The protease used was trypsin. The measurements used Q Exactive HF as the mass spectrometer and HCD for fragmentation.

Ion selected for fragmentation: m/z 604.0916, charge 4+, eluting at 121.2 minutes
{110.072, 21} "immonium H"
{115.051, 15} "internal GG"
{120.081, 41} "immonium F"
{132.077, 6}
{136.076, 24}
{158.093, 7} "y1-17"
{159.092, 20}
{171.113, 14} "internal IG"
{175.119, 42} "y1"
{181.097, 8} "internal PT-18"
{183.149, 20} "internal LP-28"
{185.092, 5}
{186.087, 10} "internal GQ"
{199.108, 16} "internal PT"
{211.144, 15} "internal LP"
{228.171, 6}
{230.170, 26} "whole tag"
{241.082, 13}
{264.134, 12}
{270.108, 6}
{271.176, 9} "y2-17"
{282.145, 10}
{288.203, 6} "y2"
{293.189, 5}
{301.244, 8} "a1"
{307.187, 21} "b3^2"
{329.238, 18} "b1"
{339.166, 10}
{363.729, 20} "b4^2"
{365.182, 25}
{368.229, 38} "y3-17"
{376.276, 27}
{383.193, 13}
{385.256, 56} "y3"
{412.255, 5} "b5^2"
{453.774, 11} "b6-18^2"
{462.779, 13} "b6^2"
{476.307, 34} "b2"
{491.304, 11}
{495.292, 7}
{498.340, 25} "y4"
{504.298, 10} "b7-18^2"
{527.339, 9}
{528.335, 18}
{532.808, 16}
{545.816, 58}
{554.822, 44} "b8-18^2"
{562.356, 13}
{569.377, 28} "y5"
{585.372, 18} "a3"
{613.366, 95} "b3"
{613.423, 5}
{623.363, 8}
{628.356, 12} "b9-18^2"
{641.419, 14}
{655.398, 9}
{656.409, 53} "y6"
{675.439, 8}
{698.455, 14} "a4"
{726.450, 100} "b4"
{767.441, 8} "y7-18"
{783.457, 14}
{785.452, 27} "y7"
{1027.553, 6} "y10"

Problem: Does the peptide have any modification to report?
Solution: Yes, it bears a TMT 6/10/11-plex tag on the N-terminus.

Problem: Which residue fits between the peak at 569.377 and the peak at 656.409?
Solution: Subtraction gives 87.032, which matches the residue mass of serine (S) (87.032).

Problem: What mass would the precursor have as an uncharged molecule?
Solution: The expression (m/z − 1.00728) × 4 evaluates to 2412.337 Da.

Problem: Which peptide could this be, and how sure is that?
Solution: [+229.1629]-VFHLPTTTFIGGQESALPLR
Est. probability: 99%

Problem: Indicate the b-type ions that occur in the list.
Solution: b1, b2, b3, b4, b5 and b6.

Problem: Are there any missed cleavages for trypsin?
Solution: No site was missed.

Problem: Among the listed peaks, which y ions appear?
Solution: y1, y2, y3, y4, y5, y6, y7 and y10.